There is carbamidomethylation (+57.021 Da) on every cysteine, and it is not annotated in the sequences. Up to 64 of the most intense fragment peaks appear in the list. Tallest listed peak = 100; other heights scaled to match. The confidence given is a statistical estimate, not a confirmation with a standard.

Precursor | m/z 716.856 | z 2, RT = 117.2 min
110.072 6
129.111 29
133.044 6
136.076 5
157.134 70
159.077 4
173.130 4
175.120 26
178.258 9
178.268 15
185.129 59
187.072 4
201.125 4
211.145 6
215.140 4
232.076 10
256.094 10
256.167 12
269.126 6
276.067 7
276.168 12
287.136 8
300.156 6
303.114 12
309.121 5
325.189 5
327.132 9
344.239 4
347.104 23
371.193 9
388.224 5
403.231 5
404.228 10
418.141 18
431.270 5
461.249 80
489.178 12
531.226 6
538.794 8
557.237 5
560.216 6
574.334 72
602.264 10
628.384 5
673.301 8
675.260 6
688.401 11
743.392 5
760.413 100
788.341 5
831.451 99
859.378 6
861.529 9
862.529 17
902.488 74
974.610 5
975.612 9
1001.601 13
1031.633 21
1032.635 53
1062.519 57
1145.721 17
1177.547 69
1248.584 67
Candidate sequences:
- ALADCAAWLGQTR (very high, 99%)
PTMs: only the fixed ones; Backbone bonds with an ion: 11 of 12; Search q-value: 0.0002; Protein: Methylenetetrahydrofolate--tRNA-(uracil-5-)-methyltransferase TrmFO (trmFO, Q2K957); Position in protein: 459-471; Protein's organism: Rhizobium etli; Neutral mass: 1431.697 Da; Residues the ladder does not order: A1-L2
Ion assignments: 175.120 y1 | 276.168 y2 | 404.228 y3 | 461.249 y4 | 574.334 y5 | 760.413 y6 | 831.451 y7 | 902.488 y8 | 1062.519 y9 | 1177.547 y10 | 1248.584 y11 | 185.129 b2 | 256.167 b3 | 371.193 b4 | 531.226 b5 | 602.264 b6 | 673.301 b7 | 859.378 b8 | 743.392 y6-NH3 | 157.134 a2 | 159.077 internal-AD-CO | 187.072 internal-AD | 232.076 internal-CA | 269.126 internal-GQT-H2O | 276.067 internal-DC | 287.136 internal-GQT | 300.156 internal-LAD | 303.114 internal-CAA | 347.104 internal-ADC | 418.141 internal-ADCA | 133.044 immonium C(cam)

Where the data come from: Derived from Rhizobium etli CFN 42. Recorded for this sample: strain: CFN42; material: bacteroids from root nodules; setting: symbiosis with Phaseolus vulgaris; time: 18 days post-inoculation. The peptides come from proteins digested with trypsin. Recorded with HCD fragmentation (instrument: LTQ).